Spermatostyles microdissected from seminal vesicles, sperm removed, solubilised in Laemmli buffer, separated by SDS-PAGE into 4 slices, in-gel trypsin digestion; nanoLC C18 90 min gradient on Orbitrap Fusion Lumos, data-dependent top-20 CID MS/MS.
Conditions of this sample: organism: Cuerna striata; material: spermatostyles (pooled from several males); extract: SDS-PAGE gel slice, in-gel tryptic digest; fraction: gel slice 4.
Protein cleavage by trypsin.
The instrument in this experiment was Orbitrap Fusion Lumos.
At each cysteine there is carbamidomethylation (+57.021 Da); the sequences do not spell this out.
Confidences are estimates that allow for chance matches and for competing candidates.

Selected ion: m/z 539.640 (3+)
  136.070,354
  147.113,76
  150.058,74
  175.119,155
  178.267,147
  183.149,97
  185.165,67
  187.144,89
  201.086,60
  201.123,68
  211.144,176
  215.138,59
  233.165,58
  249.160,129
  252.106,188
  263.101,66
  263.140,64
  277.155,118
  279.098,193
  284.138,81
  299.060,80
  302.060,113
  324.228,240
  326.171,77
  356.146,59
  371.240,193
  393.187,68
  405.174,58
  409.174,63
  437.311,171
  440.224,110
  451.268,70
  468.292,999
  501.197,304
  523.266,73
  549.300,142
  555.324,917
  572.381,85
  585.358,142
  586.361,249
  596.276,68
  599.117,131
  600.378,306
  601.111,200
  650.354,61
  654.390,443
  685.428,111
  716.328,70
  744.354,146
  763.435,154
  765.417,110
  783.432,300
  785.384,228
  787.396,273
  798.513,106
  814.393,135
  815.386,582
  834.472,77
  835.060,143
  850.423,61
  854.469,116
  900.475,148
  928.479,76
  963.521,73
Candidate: PLILYYAEVSPPVR (99%)
Modified residues: none | Intensity explained: 47% | Bond coverage: 11 of 13 | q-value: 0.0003 | Termini: one end was not made by the enzyme | Order not shown by the fragments: P1-L2, P12-V13
Labelled peaks:
175.12 → y1
183.15 → a2
201.09 → internal-AE
211.14 → b2
249.16 → internal-LY-CO
277.16 → internal-LY
324.23 → b3
371.24 → y3
437.31 → b4
451.27 → y4-NH3
468.29 → y4
555.32 → y5
572.38 → a5
600.38 → b5
654.39 → y6
763.44 → b6
765.42 → y7-H2O
783.43 → y7
834.47 → b7
854.47 → y8
963.52 → b8